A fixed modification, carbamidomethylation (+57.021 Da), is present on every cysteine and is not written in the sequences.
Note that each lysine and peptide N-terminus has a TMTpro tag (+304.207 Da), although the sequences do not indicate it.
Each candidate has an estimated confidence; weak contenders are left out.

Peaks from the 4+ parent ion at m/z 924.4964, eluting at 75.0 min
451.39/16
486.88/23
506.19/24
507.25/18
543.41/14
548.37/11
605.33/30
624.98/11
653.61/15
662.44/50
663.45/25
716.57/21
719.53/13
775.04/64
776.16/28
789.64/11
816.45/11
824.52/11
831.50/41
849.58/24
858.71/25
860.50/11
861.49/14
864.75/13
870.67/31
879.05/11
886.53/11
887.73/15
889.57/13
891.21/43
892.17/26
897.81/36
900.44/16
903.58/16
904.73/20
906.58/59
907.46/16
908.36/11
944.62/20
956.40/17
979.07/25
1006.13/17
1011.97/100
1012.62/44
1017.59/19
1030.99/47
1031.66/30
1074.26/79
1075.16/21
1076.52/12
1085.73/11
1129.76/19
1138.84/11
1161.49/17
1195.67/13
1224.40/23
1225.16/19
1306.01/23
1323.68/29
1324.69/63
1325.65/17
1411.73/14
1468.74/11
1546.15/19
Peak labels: 451.39 [y1]; 486.88 [b6++]; 543.41 [b7++]; 605.33 [y3]; 624.98 [b8++]; 653.61 [b9++]; 662.44 [y4]; 663.45 [y4 isotope]; 716.57 [y15+++]; 719.53 [y8++]; 775.04 [b11++]; 879.05 [b13-H2O++]; 897.81 [b19+++]; 904.73 [y12++]; 944.62 [b14++]; 979.07 [b21+++]; 1011.97 [b22+++]; 1030.99 [b23+++]; 1074.26 [y15++]; 1085.73 [b7]; 1129.76 [b18++ or y16-H2O++]; 1138.84 [y16++]; 1195.67 [y17++]; 1224.40 [y18++]; 1306.01 [y19++]; 1546.15 [b23++]
Proposed peptide: HIDCAAIYGNEPEIGEALKEDVGPGK [99%]
PTMs: only the fixed ones
Chemical formula: C144[13C]21H263N35[15N]6O51S
Mass error: +1.9 ppm
Protein: Aldo-keto reductase family 1 member A1 (AKR1A1, P14550)
Location: 43-68
Observed mass: 3693.956 Da

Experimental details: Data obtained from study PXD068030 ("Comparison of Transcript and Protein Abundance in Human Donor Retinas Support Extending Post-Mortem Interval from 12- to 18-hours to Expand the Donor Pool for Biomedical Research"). Sample species: Homo sapiens. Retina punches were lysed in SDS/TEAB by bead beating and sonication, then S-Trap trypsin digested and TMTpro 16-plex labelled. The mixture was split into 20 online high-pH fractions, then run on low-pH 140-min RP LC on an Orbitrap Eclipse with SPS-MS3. Sample conditions: material: retina (macular punch inferior to fovea); mixed in multiplex: post-mortem interval 12 h and 18 h, 7 donors; fraction: high pH fraction 23% acetonitrile. The protein sample was treated with trypsin for digestion. Fragmentation by CID; spectra measured on Orbitrap Eclipse. The fragment scans are low resolution (about ±0.5 m/z).